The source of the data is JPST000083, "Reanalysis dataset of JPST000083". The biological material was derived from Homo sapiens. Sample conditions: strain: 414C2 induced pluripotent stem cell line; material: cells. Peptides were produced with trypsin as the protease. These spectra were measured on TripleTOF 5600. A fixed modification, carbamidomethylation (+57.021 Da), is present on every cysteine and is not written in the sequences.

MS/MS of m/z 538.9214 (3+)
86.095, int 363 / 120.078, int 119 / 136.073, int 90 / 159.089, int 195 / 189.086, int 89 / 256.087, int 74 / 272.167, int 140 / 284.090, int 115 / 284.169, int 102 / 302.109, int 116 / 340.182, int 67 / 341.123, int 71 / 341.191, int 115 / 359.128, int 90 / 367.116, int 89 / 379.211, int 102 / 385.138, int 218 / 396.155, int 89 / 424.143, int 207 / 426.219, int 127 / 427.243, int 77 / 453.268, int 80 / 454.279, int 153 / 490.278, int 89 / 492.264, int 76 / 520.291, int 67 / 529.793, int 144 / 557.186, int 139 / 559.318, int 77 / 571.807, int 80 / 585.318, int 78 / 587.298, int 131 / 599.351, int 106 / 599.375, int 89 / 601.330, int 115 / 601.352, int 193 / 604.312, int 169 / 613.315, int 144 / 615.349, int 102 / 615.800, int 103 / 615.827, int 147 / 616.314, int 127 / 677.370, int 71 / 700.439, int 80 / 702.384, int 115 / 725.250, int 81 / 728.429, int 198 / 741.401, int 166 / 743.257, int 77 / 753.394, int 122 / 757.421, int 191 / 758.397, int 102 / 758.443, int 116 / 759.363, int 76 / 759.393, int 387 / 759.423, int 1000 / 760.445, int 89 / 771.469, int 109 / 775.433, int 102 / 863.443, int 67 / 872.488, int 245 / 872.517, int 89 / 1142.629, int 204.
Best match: [Gln->pyro-Glu]-QGDTGDWIGTFLGHK
Estimated probability: 99%
Molecular formula: C73H103N19O23
Calculated monoisotopic mass: 1613.7474 Da
Mass error: -3.1 ppm
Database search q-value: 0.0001
From protein: Serine-threonine kinase receptor-associated protein (STRAP, Q9Y3F4)
Observed mass: 1613.742 Da
Residues the ladder does not order: Q1-D3, H14-K15
Marked peaks:
y2 284.169
y3 341.191
y4 454.279
y5 601.352
y6 702.384
y7 759.423
y8 872.488
y9++ 529.793
y10++ 587.298
y11++ 615.827
b3 284.090
b4 385.138
b6 557.186
b7 743.257
y7-H2O 741.401
b5-H2O 424.143
b7-H2O 725.250
imm. L/I 86.095
imm. F 120.078